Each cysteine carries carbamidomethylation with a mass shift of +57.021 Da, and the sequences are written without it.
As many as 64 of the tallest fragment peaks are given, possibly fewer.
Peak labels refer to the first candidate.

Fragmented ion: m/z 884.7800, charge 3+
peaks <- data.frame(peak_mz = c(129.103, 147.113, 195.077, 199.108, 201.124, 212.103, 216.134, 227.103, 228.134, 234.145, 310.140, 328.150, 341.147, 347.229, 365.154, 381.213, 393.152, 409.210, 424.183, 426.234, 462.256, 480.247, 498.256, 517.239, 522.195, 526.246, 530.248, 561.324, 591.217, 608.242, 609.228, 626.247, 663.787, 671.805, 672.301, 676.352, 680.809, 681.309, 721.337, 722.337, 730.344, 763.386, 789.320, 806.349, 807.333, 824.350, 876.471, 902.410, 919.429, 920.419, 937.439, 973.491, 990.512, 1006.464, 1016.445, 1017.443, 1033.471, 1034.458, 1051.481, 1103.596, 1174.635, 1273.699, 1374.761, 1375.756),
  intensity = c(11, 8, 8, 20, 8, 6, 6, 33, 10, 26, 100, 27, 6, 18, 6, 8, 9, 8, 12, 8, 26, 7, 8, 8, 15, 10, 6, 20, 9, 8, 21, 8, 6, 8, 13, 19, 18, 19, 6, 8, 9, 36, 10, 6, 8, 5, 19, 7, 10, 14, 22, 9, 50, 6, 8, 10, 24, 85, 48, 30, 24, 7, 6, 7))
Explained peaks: y1-H2O+ 129.103 | y1+ 147.113 | int. PT 199.108 | int. TV 201.124 | int. NP 212.103 | y2-H2O+ 216.134 | int. PE 227.103 | int. LN 228.134 | y2+ 234.145 | int. PET-H2O 310.140 | int. PET 328.150 | int. NPE 341.147 | y3+ 347.229 | b4-NH3+ 393.152 | int. PTLN 426.234 | y4+ 462.256 | int. PETVA 498.256 | b10-H2O++ 517.239 | b5-NH3+ 522.195 | b10++ 526.246 | y5+ 561.324 | b6-H2O+ 608.242 | b6-NH3+ 609.228 | b6+ 626.247 | y6+ 676.352 | b13-H2O++ 680.809 | b13-NH3++ 681.309 | b14-H2O++ 730.344 | y7+ 763.386 | b8-H2O+ 806.349 | b8-NH3+ 807.333 | b8+ 824.350 | y8+ 876.471 | b9-H2O+ 919.429 | b9-NH3+ 920.419 | b9+ 937.439 | y9-NH3+ 973.491 | y9+ 990.512 | b10-H2O+ 1033.471 | b10-NH3+ 1034.458 | b10+ 1051.481 | y10+ 1103.596 | y11+ 1174.635 | y12+ 1273.699 | y13+ 1374.761 | y13+ M+1 1375.756
Proposed sequence: QGSHESPTLNPETVAINLSDVDLSK isolated at M+1
Confidence: 0.90
Modifications: none
Formula: C112H183N31O43
Calculated monoisotopic mass: 2650.3086 Da
Matched intensity: 86%
Protein: Tumor necrosis factor receptor superfamily member 6 (FAS, P25445)
Position in protein: 207-231
Order not shown by the fragments: Q1-S6, P7-T8, P11-E12

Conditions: The sample was sourced from Homo sapiens. Fragmentation used: HCD.